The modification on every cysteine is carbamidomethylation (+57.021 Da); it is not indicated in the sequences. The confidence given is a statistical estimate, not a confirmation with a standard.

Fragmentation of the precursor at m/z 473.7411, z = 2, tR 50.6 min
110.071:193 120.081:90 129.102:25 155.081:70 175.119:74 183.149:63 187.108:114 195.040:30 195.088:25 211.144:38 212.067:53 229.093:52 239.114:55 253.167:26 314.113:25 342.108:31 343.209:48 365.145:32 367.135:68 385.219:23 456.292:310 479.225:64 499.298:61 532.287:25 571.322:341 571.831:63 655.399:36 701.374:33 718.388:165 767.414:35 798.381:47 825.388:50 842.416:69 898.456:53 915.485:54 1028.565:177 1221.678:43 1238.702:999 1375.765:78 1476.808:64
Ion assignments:
ion	m/z
y2	187.11
y3	343.21
y4	456.29
y5	571.32
y6	718.39
b2	229.09
b2-17	212.07
int. DLR	385.22
int. FDLR	532.29
immonium F	120.08
Candidates:
  NNFDLRPA, confident, 99%
PTMs: none
Calculated mass: 945.4668 Da
Share of listed intensity explained: 31%
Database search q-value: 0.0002
Termini: one end was not made by the enzyme
Order taken from the database: P7-A8

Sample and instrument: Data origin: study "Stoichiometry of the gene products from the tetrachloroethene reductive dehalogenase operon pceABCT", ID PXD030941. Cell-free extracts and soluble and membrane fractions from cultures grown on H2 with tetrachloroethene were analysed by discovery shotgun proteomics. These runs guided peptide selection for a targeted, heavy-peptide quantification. Protease used: trypsin. Spectra from Orbitrap Exploris 480.